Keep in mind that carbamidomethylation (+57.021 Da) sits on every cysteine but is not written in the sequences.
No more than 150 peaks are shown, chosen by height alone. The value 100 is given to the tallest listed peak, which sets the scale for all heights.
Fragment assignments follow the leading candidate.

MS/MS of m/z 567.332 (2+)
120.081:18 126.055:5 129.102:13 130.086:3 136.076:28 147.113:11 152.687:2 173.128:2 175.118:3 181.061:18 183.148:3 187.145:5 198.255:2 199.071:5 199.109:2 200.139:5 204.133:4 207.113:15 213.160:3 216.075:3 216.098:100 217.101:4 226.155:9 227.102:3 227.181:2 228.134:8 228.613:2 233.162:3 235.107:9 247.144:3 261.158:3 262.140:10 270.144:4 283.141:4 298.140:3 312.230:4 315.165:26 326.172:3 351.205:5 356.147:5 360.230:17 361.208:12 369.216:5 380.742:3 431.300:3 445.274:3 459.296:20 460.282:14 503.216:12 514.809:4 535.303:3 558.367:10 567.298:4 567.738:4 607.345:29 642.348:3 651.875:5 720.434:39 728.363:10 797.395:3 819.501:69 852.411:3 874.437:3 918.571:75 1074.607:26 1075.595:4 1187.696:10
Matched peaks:
* 216.098 = b2
* 918.571 = y8
* 819.501 = y7
* 720.434 = y6
* 607.345 = y5
* 315.165 = b3
* 459.296 = int. VVIF
* 120.081 = immonium F
* 360.230 = int. VIF
* 460.282 = y4
* 129.102 = y1-H2O
* 361.208 = y3
* 147.113 = y1
* 262.140 = y2
* 228.134 = int. QV
* 199.071 = b2-NH3
* 200.139 = int. QV-CO
* 312.230 = int. VVI
* 217.101 = b2 isotope
* 514.809 = y9-H2O²⁺
* 261.158 = int. IF
* 213.160 = int. VI
* 247.144 = int. FV
* 130.086 = y1-NH3
* 298.140 = b3-NH3
Plausible peptides:
* SQVVIFVVDK, probability 0.99
Modified residues: none; Formula: C53H88N12O15; Monoisotopic mass: 1132.6492 Da; Matched intensity: 66%; Bond coverage: 8 of 9; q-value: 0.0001; From protein: Probable nucleoporin Nup54 (LOC113492536, A0A7E5VBZ8); Location: 319-328; Species: Trichoplusia ni; Observed mass: 1132.649 Da; Order taken from the database: S1-Q2

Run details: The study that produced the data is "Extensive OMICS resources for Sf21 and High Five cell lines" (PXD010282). The study covers Spodoptera frugiperda and Trichoplusia ni. Sample details: strain: High Five; material: cells; extract: tryptic peptides, high pH reversed-phase prefractionated; method: MaxQuant Andromeda peak list, HCD FTMS. Protease for the digest: trypsin. Fragment m/z values are singly charged equivalents where a charge could be assigned, and as recorded otherwise.